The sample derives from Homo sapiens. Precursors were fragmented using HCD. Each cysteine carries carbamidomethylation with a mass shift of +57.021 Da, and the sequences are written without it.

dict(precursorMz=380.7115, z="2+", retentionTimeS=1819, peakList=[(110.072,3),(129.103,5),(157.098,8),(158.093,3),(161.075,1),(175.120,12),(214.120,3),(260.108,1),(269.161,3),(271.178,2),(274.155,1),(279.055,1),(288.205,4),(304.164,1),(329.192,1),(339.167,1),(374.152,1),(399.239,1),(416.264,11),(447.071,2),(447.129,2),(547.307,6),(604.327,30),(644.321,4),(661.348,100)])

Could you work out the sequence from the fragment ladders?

The precursor at m/z 380.7115 with charge 2+ has a neutral mass of 759.408 Da.

y series, reading in from the C-terminus, initial value water plus a proton (19.018):
y1 175.120: +156.102 = R
y2 288.205: +113.085 = L/I
y3 416.264: +128.059 = Q
y4 547.307: +131.043 = M
y5 604.327: +57.020 = G
y6 661.348: +57.021 = G
Last y -> MH+ (whole peptide): 99.07 = V

Take a proton (1.007) as the start and read the b series from the N-terminus:
b(n) 157.098: +156.091 = a gap that could be R, or G + V
b(n) 214.120: +57.022 = G

Record: peptide VGGMQLR, matched; mass 759.406 Da, calculated. Note that the steps do not separate L from I.

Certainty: near certain, 99%
Fragment annotation: 175.120 y1+; 288.205 y2+; 416.264 y3+; 547.307 y4+; 274.155 y4++; 604.327 y5+; 661.348 y6+; 157.098 b2+; 214.120 b3+; 158.093 y1-NH3+; 271.178 y2-NH3+; 399.239 y3-NH3+; 644.321 y6-NH3+; 129.103 a2+; 260.108 internal-MQ; 374.152 internal-GGMQ